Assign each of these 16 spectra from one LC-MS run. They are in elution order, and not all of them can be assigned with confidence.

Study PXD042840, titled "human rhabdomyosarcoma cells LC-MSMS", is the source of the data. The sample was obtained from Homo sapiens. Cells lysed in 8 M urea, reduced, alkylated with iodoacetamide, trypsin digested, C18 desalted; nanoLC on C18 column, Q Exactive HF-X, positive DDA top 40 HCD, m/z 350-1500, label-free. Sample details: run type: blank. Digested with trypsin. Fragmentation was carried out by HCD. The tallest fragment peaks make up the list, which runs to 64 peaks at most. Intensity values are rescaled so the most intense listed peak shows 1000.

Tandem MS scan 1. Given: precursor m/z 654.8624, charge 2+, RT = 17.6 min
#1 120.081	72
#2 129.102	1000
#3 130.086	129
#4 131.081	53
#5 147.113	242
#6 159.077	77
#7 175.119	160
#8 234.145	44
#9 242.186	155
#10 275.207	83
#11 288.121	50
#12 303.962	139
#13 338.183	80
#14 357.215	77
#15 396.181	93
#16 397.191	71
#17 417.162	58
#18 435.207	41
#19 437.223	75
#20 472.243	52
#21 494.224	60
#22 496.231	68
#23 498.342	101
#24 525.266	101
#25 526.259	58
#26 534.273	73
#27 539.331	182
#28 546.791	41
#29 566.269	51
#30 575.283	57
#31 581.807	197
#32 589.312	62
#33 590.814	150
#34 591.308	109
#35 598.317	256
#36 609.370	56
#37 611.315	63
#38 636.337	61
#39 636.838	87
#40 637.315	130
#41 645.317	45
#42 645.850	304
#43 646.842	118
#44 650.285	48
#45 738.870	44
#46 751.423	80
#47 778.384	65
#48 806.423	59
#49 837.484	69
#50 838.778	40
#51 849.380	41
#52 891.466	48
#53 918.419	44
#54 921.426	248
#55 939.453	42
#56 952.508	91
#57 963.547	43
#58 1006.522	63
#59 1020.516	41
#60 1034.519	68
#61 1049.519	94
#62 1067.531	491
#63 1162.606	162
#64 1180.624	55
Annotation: 129.102 [y1-H2O]; 1067.531 [y9]; 645.850 [parent-H2O++]; 598.317 [y10++]; 921.426 [b8]; 147.113 [y1]; 581.807 [b10++]; 1162.606 [b10]; 242.186 [b2]; 130.086 [y1-NH3]; 525.266 [y9-H2O++]; 498.342 [y4-H2O]; 1049.519 [y9-H2O]; 952.508 [y8]; 275.207 [y2]; 357.215 [b3]; 534.273 [y9++]; 397.191 [b7++]; 837.484 [y7]; 1034.519 [b9]; 1006.522 [a9]; 589.312 [y10-H2O++]; 472.243 [b4]
Call: LKDDEVAQLKK with a sodium ion in place of a proton (+21.982 Da) (unlocalised)
Reliability: 90%

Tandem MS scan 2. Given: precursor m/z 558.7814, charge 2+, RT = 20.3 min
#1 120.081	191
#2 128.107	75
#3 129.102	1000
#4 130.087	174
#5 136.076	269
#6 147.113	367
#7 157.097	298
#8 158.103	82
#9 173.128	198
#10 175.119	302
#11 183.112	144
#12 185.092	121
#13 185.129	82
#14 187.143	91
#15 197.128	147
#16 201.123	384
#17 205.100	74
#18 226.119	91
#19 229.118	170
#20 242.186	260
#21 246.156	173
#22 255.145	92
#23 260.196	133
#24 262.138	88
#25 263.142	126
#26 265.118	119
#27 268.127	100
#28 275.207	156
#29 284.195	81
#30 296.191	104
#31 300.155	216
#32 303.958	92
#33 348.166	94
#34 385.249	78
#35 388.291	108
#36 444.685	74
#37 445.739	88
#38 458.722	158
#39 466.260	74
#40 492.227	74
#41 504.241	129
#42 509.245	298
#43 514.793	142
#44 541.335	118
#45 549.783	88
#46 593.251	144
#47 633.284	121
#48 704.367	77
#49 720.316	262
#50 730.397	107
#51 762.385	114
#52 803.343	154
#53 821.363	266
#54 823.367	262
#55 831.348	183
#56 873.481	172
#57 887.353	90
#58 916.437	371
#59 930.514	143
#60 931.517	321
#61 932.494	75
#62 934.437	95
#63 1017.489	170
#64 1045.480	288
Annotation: 201.123 [b2]; 916.437 [y8]; 175.119 [y1]; 509.245 [y9++]; 720.316 [y6]; 173.128 [a2]; 246.156 [y2]; 1017.489 [y9]; 458.722 [y8++]; 183.112 [b2-H2O]; 504.241 [y4]; 633.284 [y5]
Call: VTLT[-18.0106]SEEEAR
Reliability: 85%
Precursor mass error: +2.1 ppm
Backbone bonds with an ion: 7 of 9

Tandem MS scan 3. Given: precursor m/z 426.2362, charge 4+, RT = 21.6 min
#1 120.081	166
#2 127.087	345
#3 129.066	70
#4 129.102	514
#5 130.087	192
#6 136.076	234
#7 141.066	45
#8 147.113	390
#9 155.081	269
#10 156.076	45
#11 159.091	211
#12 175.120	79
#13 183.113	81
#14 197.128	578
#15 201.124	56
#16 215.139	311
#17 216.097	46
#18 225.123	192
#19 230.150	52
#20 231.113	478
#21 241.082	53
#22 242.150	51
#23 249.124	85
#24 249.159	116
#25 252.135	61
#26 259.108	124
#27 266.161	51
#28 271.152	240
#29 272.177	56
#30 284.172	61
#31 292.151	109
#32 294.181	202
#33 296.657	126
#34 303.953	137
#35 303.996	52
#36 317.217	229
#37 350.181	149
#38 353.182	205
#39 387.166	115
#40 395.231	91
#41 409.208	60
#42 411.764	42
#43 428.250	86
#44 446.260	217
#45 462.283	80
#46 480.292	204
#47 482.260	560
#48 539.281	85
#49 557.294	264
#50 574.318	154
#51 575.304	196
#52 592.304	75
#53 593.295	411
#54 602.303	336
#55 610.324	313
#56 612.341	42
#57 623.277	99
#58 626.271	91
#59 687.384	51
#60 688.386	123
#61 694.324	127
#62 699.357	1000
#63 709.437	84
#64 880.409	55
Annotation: 129.102 [y1-H2O]; 147.113 [y1]; 271.152 [b2]; 159.091 [Imm-W]; 480.292 [y4]; 130.087 [y1-NH3]; 694.324 [b6]; 709.437 [y6]; 462.283 [y4-H2O]; 284.172 [y2]; 880.409 [b7]; 266.161 [y2-H2O]; 411.764 [y7++]
Call: RNPDT[-18.0106]QWITKPVHK
Reliability: 25%
Runners-up: RNPD[-18.0106]TQWITKPVHK (prob. 15%)
These differ only in where the modification sits.

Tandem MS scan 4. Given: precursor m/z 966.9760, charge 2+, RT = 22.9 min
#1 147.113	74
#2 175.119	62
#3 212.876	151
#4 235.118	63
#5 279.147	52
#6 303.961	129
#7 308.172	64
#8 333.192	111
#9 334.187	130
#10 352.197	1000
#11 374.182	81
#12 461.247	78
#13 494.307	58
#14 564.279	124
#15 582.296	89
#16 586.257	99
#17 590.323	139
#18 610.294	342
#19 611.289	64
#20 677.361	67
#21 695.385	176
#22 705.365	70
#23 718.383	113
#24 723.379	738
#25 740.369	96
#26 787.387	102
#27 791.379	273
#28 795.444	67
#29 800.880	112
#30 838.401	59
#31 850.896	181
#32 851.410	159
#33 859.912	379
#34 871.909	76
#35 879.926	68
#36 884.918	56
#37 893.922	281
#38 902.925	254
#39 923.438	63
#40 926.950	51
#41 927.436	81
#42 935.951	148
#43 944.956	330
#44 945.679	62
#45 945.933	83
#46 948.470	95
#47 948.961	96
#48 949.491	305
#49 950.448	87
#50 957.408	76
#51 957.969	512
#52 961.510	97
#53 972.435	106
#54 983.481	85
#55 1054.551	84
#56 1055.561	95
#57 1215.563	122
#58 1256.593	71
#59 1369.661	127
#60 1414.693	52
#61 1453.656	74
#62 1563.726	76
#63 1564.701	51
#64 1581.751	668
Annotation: 352.197 [b3]; 1581.751 [y13]; 957.969 [parent-H2O++]; 859.912 [y14++]; 893.922 [b15++]; 791.379 [y13++]; 850.896 [y14-H2O++]; 334.187 [b3-H2O]; 1369.661 [y11]; 564.279 [b5]; 1215.563 [b11]; 718.383 [y5]; 800.880 [b14++]; 333.192 [y2]; 972.435 [b9]; 961.510 [y7]; 461.247 [y3]; 1563.726 [y13-H2O]; 147.113 [y1]; 1256.593 [y10]; 677.361 [b6]; 235.118 [HP internal]; 884.918 [b15-H2O++]
Call: TLHPDLGTDKDKEQWK and a sodium ion in place of a proton (+21.982 Da), position not fixed by the fragments
Reliability: 90%

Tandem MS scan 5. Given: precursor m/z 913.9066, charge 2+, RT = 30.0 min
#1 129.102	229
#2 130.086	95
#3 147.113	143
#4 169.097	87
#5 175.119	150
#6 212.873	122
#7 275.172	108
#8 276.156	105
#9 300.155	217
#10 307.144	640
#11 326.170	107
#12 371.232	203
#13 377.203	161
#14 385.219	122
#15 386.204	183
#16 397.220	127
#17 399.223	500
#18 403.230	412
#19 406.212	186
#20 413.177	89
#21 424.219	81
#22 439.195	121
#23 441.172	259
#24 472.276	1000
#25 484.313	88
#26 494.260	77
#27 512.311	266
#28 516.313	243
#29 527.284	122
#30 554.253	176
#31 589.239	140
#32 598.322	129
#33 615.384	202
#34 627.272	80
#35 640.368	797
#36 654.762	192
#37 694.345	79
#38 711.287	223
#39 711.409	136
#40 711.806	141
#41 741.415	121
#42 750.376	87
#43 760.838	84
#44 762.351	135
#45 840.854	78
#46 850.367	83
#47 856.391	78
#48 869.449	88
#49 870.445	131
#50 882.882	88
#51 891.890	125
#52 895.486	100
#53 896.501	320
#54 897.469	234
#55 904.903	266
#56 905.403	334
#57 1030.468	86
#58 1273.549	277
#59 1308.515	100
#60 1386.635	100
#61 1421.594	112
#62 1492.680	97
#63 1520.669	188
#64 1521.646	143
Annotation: 307.144 [y2]; 905.403 [parent-H2O++ 13C]; 1273.549 [y11]; 904.903 [parent-H2O++]; 441.172 [b4]; 129.102 [y1-H2O]; 654.762 [b12++]; 1520.669 [b14]; 406.212 [y3]; 554.253 [b5]; 147.113 [y1]; 589.239 [b11++]; 762.351 [y13++]; 1421.594 [b13]; 1386.635 [y12]; 1308.515 [b12]; 1492.680 [a14]; 130.086 [y1-NH3]; 413.177 [a4]; 1030.468 [y9]; 760.838 [b14++]; 840.854 [b15++]
Call: SSEHINEGETAMLVC[+57.0215]K, carrying a sodium ion in place of a proton (+21.982 Da) at an undetermined site
Reliability: 90%

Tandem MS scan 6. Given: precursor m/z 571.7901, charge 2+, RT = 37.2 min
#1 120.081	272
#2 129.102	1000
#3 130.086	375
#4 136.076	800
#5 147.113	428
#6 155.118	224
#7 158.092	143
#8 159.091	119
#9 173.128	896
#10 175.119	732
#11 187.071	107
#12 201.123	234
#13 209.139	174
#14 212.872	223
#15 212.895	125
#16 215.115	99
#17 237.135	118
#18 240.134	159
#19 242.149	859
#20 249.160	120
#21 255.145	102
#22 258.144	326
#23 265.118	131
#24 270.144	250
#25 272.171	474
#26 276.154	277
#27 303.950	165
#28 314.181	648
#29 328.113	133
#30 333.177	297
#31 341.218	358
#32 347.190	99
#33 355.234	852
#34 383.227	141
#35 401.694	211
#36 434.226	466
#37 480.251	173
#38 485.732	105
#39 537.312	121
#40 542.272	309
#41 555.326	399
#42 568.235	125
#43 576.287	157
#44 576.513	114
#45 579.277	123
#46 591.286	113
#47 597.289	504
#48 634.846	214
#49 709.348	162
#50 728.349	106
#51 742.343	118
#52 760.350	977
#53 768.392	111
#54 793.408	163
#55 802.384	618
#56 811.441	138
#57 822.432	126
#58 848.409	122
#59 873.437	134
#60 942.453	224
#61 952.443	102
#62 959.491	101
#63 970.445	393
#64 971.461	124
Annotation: 129.102 [y1-H2O]; 760.350 [y6]; 173.128 [a2]; 242.149 [a3]; 355.234 [a4]; 136.076 [Imm-Y]; 597.289 [y5]; 434.226 [y4]; 147.113 [y1]; 130.086 [y1-NH3]; 258.144 [y2-H2O]; 333.177 [y3]; 276.154 [y2]; 270.144 [b3]; 201.123 [b2]; 942.453 [y8]; 709.348 [b6]; 383.227 [b4]; 873.437 [y7]; 265.118 [YT internal]; 579.277 [y5-H2O]; 742.343 [y6-H2O]; 187.071 [GE internal]
Call: SIS[-18.0106]LYYTGEK
Reliability: 90%
Precursor mass error: +0.1 ppm
Backbone bonds with an ion: 8 of 9
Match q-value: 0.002

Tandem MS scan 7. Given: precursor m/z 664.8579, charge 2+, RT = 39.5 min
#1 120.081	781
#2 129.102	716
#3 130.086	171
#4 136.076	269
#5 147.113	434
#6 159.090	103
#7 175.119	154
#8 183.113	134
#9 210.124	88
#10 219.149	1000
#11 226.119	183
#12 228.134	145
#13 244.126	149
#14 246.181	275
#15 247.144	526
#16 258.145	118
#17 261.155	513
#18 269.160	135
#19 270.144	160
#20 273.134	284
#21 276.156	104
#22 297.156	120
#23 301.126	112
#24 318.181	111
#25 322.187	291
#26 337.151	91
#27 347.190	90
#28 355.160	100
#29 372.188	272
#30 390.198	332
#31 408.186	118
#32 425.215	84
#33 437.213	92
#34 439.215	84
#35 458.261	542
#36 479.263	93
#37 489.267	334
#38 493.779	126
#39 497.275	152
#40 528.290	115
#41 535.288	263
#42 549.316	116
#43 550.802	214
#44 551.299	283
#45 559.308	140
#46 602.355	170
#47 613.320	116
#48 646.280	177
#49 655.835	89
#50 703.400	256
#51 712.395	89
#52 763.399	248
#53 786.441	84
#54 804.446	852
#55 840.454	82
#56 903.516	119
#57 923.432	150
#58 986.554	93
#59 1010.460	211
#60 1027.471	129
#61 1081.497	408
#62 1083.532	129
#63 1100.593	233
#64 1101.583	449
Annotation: 804.446 [y7]; 129.102 [y1-H2O]; 261.155 [y2]; 1101.583 [y10]; 147.113 [y1]; 489.267 [y4]; 390.198 [y3]; 551.299 [y10++]; 372.188 [y3-H2O]; 703.400 [y6]; 130.086 [y1-NH3]; 602.355 [y5]; 244.126 [y2-NH3]; 228.134 [b3]; 493.779 [y9-H2O++]; 903.516 [y8]; 408.186 [b5-H2O]; 355.160 [GVN[-17.0265]T internal]; 986.554 [y9-H2O]; 210.124 [b3-H2O]; 786.441 [y7-H2O]; 840.454 [b9]
Call: AGVN[-17.0265]TVTTLVENK
Reliability: 75%

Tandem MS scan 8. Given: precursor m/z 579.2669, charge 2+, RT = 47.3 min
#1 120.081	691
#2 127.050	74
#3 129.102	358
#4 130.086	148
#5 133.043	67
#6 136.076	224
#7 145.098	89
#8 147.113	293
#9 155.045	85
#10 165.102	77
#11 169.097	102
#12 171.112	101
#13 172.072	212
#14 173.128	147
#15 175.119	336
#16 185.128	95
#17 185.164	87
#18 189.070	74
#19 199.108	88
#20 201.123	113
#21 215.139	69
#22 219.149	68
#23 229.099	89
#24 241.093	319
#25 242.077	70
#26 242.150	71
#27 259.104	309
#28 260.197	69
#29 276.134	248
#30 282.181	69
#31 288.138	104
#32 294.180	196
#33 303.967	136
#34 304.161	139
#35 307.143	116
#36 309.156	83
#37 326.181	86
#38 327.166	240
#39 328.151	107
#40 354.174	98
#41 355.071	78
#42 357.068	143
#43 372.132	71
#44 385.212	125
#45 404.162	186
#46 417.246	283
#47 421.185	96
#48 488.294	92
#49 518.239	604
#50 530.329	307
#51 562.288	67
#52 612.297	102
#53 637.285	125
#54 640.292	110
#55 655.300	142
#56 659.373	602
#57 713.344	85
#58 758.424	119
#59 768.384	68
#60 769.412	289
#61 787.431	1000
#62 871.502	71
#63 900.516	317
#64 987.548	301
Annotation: 120.081 [Imm-F]; 518.239 [y4]; 129.102 [y1-H2O]; 147.113 [y1]; 404.162 [b3]; 130.086 [y1-NH3]; 655.300 [y5]; 307.143 [y2]; 640.292 [b5]; 328.151 [y5++]; 612.297 [a5]; 421.185 [y3]; 229.099 [a2]; 372.132 [PNC[+57.0215] internal]; 133.043 [Imm-C(cam)]
Call: C[+39.9949]LFVHPNC[+57.0215]K
Reliability: 70%

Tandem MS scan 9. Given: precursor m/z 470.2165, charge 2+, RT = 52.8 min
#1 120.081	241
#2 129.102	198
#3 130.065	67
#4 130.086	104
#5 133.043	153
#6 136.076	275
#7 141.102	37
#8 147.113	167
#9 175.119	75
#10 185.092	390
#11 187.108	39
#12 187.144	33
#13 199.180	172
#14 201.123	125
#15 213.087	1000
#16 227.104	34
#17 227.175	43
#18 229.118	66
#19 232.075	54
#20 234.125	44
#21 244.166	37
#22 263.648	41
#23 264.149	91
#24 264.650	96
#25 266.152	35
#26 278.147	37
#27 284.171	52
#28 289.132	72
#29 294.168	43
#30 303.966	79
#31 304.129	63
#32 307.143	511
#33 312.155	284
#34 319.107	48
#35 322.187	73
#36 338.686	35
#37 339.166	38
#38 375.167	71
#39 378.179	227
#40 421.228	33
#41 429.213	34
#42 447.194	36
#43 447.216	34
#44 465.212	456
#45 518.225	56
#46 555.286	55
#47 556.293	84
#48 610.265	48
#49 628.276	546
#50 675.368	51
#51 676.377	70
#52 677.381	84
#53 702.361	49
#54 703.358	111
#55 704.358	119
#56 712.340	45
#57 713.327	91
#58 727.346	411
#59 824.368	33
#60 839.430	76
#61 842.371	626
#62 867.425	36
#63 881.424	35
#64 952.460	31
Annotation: 213.087 [b2]; 842.371 [y7]; 628.276 [y5]; 307.143 [y2]; 465.212 [y4]; 727.346 [y6]; 185.092 [a2]; 312.155 [b3]; 136.076 [Imm-Y]; 378.179 [y3]; 129.102 [y1-H2O]; 147.113 [y1]; 133.043 [Imm-C(cam)]; 130.086 [y1-NH3]; 289.132 [y2-H2O]; 232.075 [AC[+57.0215] internal]; 319.107 [SAC[+57.0215] internal]; 610.265 [y5-H2O]; 824.368 [y7-H2O]
Call: PDVYSAC[+57.0215]K
Reliability: 99%
Precursor mass error: +1.8 ppm
Backbone bonds with an ion: 7 of 7
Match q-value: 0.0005
Specificity: one end was not made by the enzyme

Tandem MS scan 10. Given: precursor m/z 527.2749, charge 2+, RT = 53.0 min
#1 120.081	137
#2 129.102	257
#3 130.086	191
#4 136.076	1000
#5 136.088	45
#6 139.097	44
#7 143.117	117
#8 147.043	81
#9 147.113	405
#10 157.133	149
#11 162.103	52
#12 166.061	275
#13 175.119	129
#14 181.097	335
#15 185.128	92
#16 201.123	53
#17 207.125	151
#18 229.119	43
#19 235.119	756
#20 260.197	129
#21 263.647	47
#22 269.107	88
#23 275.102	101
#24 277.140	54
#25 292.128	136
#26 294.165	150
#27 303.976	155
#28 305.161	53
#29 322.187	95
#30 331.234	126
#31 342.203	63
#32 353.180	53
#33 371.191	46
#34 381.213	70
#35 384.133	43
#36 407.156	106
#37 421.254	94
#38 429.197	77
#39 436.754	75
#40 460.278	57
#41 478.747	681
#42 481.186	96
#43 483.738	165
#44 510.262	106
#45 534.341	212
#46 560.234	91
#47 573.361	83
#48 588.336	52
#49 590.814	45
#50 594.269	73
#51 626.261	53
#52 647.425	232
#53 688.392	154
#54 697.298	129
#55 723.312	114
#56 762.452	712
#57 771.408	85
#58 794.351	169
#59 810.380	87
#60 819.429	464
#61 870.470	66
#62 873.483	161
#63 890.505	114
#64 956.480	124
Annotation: 235.119 [b2]; 478.747 [y8++]; 819.429 [y7]; 147.113 [y1]; 129.102 [y1-H2O]; 130.086 [y1-NH3]; 794.351 [b7]; 688.392 [y6]; 207.125 [a2]; 260.197 [y2]; 331.234 [y3]; 956.480 [y8]; 723.312 [b6]; 481.186 [b4]; 573.361 [y5]; 429.197 [DIEA internal]; 594.269 [b5]; 460.278 [y4]; 384.133 [HMD internal]
Call: PHMDIEALK
Reliability: 99%
Precursor mass error: +2.6 ppm
Backbone bonds with an ion: 8 of 8
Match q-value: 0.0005
Specificity: one end was not made by the enzyme

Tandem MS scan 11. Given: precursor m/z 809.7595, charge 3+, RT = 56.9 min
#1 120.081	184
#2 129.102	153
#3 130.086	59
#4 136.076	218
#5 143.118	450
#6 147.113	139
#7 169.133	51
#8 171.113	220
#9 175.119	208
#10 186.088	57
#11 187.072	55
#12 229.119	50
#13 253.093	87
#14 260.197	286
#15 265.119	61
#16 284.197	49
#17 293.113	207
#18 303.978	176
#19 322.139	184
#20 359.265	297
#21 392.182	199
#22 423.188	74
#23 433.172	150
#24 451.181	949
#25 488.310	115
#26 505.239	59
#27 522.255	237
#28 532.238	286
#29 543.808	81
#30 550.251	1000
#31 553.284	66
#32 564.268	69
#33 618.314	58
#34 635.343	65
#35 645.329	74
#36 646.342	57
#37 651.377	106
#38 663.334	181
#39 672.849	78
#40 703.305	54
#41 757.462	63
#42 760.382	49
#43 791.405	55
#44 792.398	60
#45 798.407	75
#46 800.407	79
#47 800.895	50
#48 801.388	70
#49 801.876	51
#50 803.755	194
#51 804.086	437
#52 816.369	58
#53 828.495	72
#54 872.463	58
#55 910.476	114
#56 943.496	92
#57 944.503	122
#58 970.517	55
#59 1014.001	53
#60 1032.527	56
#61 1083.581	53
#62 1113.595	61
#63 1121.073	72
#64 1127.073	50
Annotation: 143.118 [a2]; 804.086 [parent-NH3+++]; 171.113 [b2]; 175.119 [y1]; 803.755 [parent-H2O+++]; 672.849 [y12++]; 828.495 [y8]; 757.462 [y7]; 1083.581 [b10]; 1014.001 [b19++]; 1127.073 [b21++]; 284.197 [b3]
Call: AVLSAEQLRDEEVHAGLGELLR + a sodium ion in place of a proton (+21.982 Da) (site open)
Reliability: 40%

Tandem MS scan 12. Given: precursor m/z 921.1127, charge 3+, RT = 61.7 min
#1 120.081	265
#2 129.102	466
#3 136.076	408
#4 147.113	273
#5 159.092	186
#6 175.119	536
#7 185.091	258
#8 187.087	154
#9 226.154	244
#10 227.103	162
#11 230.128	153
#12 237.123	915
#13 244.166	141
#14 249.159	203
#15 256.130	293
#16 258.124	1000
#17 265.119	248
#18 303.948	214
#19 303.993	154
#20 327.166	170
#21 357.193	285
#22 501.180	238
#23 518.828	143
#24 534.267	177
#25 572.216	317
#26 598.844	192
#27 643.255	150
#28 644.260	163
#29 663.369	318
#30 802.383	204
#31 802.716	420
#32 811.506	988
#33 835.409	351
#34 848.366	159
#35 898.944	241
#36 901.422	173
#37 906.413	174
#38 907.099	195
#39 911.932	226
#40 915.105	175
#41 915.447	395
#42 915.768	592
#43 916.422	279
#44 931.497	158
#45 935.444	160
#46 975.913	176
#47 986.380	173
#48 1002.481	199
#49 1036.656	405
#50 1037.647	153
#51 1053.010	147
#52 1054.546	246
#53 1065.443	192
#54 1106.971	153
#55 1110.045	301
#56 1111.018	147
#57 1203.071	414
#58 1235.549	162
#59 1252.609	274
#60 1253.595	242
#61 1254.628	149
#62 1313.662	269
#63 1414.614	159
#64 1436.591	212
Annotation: 258.124 [b2]; 811.506 [y7]; 175.119 [y1]; 802.716 [y20+++ 13C]; 1203.071 [y20++]; 1036.656 [y9]; 915.447 [parent-NH3+++]; 835.409 [y21+++]; 663.369 [y11++]; 1110.045 [y19++]; 357.193 [b3]; 1252.609 [y21++]; 120.081 [Imm-F]; 1436.591 [b12]; 802.383 [y20+++]; 1002.481 [y17++]; 598.844 [y10++]; 159.092 [Imm-W]; 975.913 [b16++]; 915.105 [parent-H2O+++]; 230.128 [a2]; 1053.010 [y18++]; 518.828 [y9++]
Call: AWVWNTHADFADEC[+57.0215]PKPELLAIR with a sodium ion in place of a proton (+21.982 Da); the site is not settled
Reliability: 40%

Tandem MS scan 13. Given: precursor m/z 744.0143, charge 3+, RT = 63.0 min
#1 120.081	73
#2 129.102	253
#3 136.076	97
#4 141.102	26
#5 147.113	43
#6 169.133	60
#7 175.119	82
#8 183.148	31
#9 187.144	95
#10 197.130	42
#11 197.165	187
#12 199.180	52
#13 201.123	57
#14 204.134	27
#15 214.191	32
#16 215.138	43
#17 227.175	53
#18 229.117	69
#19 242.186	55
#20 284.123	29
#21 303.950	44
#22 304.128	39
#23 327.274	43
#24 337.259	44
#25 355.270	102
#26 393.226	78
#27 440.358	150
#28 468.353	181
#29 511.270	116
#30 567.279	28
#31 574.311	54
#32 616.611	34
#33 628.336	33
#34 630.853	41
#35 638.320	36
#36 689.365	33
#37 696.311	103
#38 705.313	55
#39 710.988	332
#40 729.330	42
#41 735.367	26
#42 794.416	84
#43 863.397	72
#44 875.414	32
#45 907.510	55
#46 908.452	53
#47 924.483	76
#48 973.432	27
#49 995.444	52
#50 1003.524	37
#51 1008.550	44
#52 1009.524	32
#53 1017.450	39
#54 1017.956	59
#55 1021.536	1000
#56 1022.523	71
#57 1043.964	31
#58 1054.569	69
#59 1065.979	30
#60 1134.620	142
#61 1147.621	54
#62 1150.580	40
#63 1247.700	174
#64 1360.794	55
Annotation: no ion series assigned
Call: unassigned

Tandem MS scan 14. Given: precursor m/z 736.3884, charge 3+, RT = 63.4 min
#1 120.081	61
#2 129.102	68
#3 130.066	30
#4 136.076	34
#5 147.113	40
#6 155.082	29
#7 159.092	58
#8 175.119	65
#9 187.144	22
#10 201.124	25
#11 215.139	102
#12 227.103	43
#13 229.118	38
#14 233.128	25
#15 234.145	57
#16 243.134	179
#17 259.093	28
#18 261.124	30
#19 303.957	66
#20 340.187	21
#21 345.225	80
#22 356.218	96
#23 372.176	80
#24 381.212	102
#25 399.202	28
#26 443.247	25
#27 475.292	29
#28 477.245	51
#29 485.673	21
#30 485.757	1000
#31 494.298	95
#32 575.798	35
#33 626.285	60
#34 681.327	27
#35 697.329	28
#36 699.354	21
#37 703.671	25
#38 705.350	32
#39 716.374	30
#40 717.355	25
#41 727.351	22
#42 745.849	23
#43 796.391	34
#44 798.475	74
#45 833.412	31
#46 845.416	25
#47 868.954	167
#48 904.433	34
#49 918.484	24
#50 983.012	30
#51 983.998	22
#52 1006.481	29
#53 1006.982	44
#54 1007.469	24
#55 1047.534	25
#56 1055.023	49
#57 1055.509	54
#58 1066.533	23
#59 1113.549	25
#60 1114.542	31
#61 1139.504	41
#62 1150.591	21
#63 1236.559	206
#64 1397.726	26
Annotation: 243.134 [b2]; 868.954 [y15++]; 215.139 [a2]; 372.176 [b3]; 129.102 [y1-H2O]; 147.113 [y1]; 136.076 [Imm-Y]; 983.012 [y17++]; 1397.726 [y12]; 1047.534 [y18++]; 918.484 [y16++]
Call: IEEVPELPLVVEDKVEGYK + a sodium ion in place of a proton (+21.982 Da) (site open)
Reliability: 40%

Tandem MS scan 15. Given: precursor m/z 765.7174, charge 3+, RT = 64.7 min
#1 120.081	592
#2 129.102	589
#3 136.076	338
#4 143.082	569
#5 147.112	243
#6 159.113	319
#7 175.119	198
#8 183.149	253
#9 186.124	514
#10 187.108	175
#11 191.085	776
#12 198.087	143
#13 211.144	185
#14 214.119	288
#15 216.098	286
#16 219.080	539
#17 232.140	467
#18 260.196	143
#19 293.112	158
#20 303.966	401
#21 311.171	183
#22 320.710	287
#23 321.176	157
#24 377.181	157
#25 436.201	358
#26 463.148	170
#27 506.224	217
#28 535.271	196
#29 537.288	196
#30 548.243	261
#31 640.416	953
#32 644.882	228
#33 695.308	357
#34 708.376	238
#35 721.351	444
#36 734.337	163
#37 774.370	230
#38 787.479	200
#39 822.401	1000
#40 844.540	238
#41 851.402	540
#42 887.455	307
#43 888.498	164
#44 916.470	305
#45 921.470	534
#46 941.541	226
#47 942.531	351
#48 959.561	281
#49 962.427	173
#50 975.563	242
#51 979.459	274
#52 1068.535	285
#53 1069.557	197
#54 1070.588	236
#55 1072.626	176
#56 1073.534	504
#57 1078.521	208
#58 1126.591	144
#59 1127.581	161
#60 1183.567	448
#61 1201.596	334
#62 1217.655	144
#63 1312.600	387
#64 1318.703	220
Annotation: 120.081 [Imm-F]; 851.402 [y8]; 186.124 [a2]; 232.140 [y2]; 695.308 [y6]; 136.076 [Imm-Y]; 214.119 [b2]; 979.459 [y9]; 548.243 [y5]; 506.224 [b4]; 1078.521 [y10]; 175.119 [y1]; 962.427 [y9-NH3]; 734.337 [b6]; 377.181 [b3]
Call: NVYEVEPTVSVVQGVFSNN[+0.9840]GR
Reliability: 95%
Precursor mass error: +5.4 ppm
Backbone bonds with an ion: 11 of 20

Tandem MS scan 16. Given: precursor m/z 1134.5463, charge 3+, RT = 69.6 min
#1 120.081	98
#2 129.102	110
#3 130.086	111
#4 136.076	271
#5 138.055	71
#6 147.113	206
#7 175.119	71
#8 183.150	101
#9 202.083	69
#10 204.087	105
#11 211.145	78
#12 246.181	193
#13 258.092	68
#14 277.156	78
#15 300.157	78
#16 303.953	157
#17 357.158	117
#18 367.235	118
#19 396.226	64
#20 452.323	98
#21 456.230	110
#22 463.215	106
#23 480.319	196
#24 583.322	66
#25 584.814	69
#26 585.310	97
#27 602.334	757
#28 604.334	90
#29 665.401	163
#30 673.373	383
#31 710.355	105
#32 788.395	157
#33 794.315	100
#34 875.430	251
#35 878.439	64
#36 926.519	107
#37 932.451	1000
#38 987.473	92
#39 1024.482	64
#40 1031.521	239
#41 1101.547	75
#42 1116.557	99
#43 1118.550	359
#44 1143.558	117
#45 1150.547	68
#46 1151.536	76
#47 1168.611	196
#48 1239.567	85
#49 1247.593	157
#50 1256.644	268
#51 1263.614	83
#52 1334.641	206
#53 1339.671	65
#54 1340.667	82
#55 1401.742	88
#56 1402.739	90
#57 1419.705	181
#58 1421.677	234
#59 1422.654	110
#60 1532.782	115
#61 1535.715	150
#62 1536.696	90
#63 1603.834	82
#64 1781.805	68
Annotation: 932.451 [y9]; 602.334 [y5]; 673.373 [y6]; 1118.550 [y11]; 136.076 [Imm-Y]; 1256.644 [b13]; 875.430 [y8]; 1031.521 [y10]; 1421.677 [y14]; 147.113 [y1]; 1334.641 [y13]; 480.319 [b5]; 246.181 [y2]; 1419.705 [b14]; 665.401 [b7]; 788.395 [y7]; 1247.593 [y12]; 1535.715 [y15]; 367.235 [b4]; 357.158 [PC[+57.0215]V internal]; 1143.558 [b12]; 1532.782 [b15]; 130.086 [y1-NH3]; 129.102 [a2]; 456.230 [PC[+57.0215]VV internal]; 926.519 [b10]; 183.150 [LP-CO internal]; 452.323 [a5]; 120.081 [Imm-F]; 585.310 [y5-NH3]; 1603.834 [b16]; 211.145 [LP internal]; 277.156 [IY internal]; 300.157 [LAD internal]; 202.083 [NS internal]; 258.092 [PC[+57.0215] internal]; 396.226 [PIGQ internal]
Call: VGLPIGQGGFGC[+57.0215]IYLADM[+15.9949]NSSESVGSDAPC[+57.0215]VVK at M+1
Reliability: 85%
Backbone bonds with an ion: 22 of 32
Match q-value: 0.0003